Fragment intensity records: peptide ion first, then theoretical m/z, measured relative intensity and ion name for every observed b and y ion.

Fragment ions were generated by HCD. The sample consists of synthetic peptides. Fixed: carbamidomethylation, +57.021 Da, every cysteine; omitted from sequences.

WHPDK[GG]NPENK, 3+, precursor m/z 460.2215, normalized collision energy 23
147.113 [3.0] <y1>
244.129 [21.0] <y4++>
261.156 [14.0] <y2>
301.151 [2.0] <y5++>
324.146 [53.0] <b2>
389.685 [10.0] <b5++>
446.707 [31.0] <b6++>
487.251 [82.0] <y4>
495.233 [2.0] <b7++>
528.259 [100.0] <y8++>
536.225 [7.0] <b4>
559.754 [7.0] <b8++>
596.789 [9.0] <y9++>
601.294 [10.0] <y5>
616.776 [2.0] <b9++>
778.363 [5.0] <b5>
892.406 [6.0] <b6>

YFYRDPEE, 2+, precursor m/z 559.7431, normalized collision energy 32
148.060 [16.0] <y1>
311.139 [9.0] <b2>
373.169 [3.0] <b5++>
374.156 [8.0] <y3>
404.677 [1.0] <y6++>
478.211 [2.0] <y7++>
489.183 [2.0] <y4>
630.303 [3.0] <b4>
645.284 [10.0] <y5>
745.330 [14.0] <b5>
808.347 [100.0] <y6>
842.383 [3.0] <b6>
955.416 [38.0] <y7>
971.426 [15.0] <b7>

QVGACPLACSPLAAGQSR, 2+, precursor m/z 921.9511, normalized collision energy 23
175.119 [7.0] <y1>
228.134 [13.0] <b2>
262.151 [12.0] <y2>
285.156 [6.0] <b3>
356.193 [40.0] <b4>
390.210 [3.0] <y3>
447.231 [39.0] <y4>
516.224 [52.0] <b5>
518.268 [36.0] <y5>
589.305 [25.0] <y6>
613.276 [3.0] <b6>
664.343 [57.0] <y13++>
702.389 [2.0] <y7>
726.360 [22.0] <b7>
744.358 [54.0] <y14++>
779.877 [2.0] <y15++>
797.397 [21.0] <b8>
799.442 [48.0] <y8>
808.388 [49.0] <y16++>
857.922 [11.0] <y17++>
886.474 [49.0] <y9>
957.428 [14.0] <b9>
1044.460 [11.0] <b10>
1046.505 [65.0] <y10>
1117.542 [52.0] <y11>
1230.626 [3.0] <y12>
1254.597 [7.0] <b12>
1325.634 [8.0] <b13>
1327.679 [100.0] <y13>
1396.671 [7.0] <b14>
1487.709 [15.0] <y14>
1615.768 [10.0] <y16>

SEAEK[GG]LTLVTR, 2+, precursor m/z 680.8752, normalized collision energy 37
175.119 [21.0] <y1>
217.082 [51.0] <b2>
276.167 [23.0] <y2>
288.119 [21.0] <b3>
375.235 [23.0] <y3>
417.162 [6.0] <b4>
472.798 [6.0] <y7++>
488.319 [25.0] <y4>
572.838 [3.0] <y9++>
589.367 [87.0] <y5>
659.299 [3.0] <b5>
702.451 [100.0] <y6>
944.589 [47.0] <y7>
1073.631 [24.0] <y8>
1144.668 [35.0] <y9>

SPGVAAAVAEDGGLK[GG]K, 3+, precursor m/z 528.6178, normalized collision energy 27
147.113 [12.0] <y1>
185.092 [15.0] <b2>
242.114 [10.0] <b3>
251.671 [2.0] <y3++>
280.182 [3.0] <y4++>
308.692 [9.0] <y5++>
341.182 [13.0] <b4>
366.206 [13.0] <y6++>
389.251 [21.0] <y2>
412.219 [8.0] <b5>
430.727 [8.0] <y7++>
466.246 [23.0] <y8++>
483.256 [16.0] <b6>
502.335 [14.0] <y3>
515.780 [6.0] <y9++>
551.299 [3.0] <y10++>
554.293 [82.0] <b7>
559.356 [29.0] <y4>
586.817 [6.0] <y11++>
616.378 [71.0] <y5>
622.336 [13.0] <y12++>
653.362 [92.0] <b8>
671.870 [4.0] <y13++>
700.381 [15.0] <y14++>
724.399 [40.0] <b9>
731.405 [100.0] <y6>
748.907 [2.0] <y15++>
853.441 [7.0] <b10>
860.447 [55.0] <y7>
931.484 [49.0] <y8>
968.468 [2.0] <b11>
1030.553 [7.0] <y9>
1082.511 [2.0] <b13>
1101.590 [4.0] <y10>

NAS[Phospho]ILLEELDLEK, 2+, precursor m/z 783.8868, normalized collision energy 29
147.113 [8.0] <y1>
186.087 [19.0] <b2>
276.155 [5.0] <y2>
353.086 [15.0] <b3>
389.239 [14.0] <y3>
466.170 [5.0] <b4>
504.266 [16.0] <y4>
579.254 [12.0] <b5>
617.350 [16.0] <y5>
746.393 [32.0] <y6>
875.436 [69.0] <y7>
988.520 [100.0] <y8>
1101.604 [96.0] <y9>
1214.688 [33.0] <y10>
1381.686 [15.0] <y11>

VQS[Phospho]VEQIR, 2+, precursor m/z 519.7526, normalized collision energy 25
175.119 [11.0] <y1>
228.134 [54.0] <b2>
288.203 [9.0] <y2>
395.133 [7.0] <b3>
416.262 [14.0] <y3>
470.218 [52.0] <y7++>
545.304 [39.0] <y4>
623.244 [2.0] <b5>
644.373 [21.0] <y5>
811.371 [100.0] <y6>
864.386 [2.0] <b7>
939.430 [2.0] <y7>

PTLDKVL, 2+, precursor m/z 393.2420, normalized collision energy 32
132.102 [57.9] <y1>
199.108 [73.7] <b2>
231.170 [22.8] <y2>
312.192 [19.3] <b3>
327.695 [36.8] <b6++>
359.265 [40.4] <y3>
427.219 [100.0] <b4>
474.292 [35.1] <y4>
555.314 [64.9] <b5>
587.376 [29.8] <y5>
654.382 [19.3] <b6>
688.424 [43.8] <y6>